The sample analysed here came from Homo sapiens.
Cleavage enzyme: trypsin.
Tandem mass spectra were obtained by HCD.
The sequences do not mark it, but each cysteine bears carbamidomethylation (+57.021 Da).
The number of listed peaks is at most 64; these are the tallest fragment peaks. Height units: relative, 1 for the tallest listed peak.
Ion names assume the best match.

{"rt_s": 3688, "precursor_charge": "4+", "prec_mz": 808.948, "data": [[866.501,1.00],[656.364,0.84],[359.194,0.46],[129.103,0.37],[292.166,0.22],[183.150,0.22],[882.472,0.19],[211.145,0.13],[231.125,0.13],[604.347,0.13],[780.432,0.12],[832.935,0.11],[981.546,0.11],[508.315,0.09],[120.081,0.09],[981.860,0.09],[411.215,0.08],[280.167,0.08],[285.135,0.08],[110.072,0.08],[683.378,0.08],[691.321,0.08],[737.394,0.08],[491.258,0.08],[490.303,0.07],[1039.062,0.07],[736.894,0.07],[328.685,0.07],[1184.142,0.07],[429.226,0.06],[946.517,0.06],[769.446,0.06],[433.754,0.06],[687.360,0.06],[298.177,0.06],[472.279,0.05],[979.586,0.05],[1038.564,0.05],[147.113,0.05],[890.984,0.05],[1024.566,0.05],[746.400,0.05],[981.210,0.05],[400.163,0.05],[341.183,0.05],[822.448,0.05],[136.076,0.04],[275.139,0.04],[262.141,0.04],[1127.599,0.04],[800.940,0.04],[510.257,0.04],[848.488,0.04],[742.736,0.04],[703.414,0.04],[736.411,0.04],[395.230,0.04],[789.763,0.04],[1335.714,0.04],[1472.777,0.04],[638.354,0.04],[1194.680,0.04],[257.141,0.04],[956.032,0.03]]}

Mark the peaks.
866.50 y8, 656.36 y6, 359.19 y3, 129.10 y1-18, 292.17 b2, 183.15 int IP-28, 882.47 b13^2, 211.15 int IP, 832.94 b12^2, 981.55 y25^3 M+1, 508.32 int PIPSL, 120.08 imm. F, 411.22 b3-18, 280.17 int IPS-18, 285.14 int HF, 110.07 imm. H, 691.32 b5, 328.69 y6^2, 1184.14 b19^2, 429.23 b3, 946.52 b14^2, 769.45 y7, 433.75 y8^2, 298.18 int IPS, 472.28 y4, 979.59 y9, 147.11 y1, 981.21 y25^3, 400.16 int HFD, 341.18 y3-18, 136.08 imm. Y, 275.14 b2-17, 262.14 y2, 1127.60 b18^2, 510.26 int PSLPD, 848.49 y8-18, 395.23 int PIPS, 789.76 b19^3, 638.35 y6-18, 1194.68 y12, 257.14 int HF-28

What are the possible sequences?
YKHFDWLYERLLVKFGSAIPIPSLPDK (prob. 0.99)

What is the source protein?
Sorting nexin-9 (SNX9, Q9Y5X1), residues 287 to 313.

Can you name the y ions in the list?
y1, y2, y3, y4, y6, y7, y8, y9, y12 and y25.